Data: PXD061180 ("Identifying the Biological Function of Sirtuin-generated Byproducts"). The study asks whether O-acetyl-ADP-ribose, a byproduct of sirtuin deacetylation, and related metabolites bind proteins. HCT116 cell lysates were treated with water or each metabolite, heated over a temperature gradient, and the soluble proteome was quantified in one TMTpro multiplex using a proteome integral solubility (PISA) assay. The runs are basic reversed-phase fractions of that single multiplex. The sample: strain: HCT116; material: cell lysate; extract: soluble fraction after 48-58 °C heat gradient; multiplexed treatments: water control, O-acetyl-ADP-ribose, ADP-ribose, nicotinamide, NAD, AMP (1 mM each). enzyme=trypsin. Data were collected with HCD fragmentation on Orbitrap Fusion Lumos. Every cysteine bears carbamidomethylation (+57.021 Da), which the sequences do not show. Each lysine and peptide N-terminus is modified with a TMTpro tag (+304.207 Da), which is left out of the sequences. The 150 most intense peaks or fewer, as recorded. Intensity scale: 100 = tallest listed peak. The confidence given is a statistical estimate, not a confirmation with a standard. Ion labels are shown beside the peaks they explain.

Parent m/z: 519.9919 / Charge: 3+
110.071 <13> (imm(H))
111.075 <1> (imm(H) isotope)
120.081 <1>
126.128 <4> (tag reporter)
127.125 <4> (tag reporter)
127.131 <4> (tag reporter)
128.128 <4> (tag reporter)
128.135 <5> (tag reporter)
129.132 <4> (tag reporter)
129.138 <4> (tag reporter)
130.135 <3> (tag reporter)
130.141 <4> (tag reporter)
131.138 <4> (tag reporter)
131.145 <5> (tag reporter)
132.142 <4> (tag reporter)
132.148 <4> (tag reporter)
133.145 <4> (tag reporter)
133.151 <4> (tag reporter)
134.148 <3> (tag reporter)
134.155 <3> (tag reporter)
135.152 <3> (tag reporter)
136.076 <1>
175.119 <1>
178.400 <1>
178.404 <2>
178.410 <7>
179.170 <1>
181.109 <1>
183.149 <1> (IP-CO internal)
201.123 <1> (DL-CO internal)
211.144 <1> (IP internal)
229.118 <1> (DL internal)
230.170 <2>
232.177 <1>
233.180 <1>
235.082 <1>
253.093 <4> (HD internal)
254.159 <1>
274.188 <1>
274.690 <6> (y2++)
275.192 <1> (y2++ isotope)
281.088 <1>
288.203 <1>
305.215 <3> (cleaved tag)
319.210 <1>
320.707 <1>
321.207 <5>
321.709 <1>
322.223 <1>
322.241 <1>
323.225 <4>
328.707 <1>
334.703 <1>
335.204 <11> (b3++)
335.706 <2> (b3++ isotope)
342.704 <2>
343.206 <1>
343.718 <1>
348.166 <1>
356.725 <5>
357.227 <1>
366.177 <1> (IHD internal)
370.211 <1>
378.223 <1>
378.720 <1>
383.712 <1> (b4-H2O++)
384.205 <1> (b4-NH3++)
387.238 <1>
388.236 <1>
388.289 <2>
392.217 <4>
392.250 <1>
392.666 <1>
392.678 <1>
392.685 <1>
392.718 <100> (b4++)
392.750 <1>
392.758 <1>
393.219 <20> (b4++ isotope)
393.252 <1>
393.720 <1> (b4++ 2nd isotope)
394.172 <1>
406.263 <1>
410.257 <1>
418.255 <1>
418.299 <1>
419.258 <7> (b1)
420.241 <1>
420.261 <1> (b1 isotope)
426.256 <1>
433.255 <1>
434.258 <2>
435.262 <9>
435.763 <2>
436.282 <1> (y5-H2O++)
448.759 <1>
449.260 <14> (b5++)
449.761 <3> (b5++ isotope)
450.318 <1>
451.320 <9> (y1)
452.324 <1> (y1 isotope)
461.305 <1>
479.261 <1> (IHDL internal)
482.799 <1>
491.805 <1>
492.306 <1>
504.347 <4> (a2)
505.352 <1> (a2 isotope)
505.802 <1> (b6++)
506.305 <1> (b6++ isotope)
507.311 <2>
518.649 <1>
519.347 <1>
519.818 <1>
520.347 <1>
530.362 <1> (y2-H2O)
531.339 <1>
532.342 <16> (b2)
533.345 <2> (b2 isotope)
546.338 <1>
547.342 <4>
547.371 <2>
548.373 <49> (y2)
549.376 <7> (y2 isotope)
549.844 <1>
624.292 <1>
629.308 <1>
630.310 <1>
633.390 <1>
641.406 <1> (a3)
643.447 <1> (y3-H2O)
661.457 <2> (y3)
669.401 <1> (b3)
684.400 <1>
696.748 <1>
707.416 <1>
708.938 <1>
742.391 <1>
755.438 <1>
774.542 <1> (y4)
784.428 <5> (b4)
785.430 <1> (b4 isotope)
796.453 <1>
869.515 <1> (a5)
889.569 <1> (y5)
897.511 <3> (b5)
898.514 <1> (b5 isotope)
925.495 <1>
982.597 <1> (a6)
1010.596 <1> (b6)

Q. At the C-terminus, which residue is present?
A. Lysine (K).

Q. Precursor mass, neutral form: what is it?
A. 1556.954 Da, which is the difference m/z − 1.00728 multiplied by 3.

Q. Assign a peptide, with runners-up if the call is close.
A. {"NIHDLIPK": "99%"}

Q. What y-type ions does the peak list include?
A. y1, y2, y3, y4 and y5.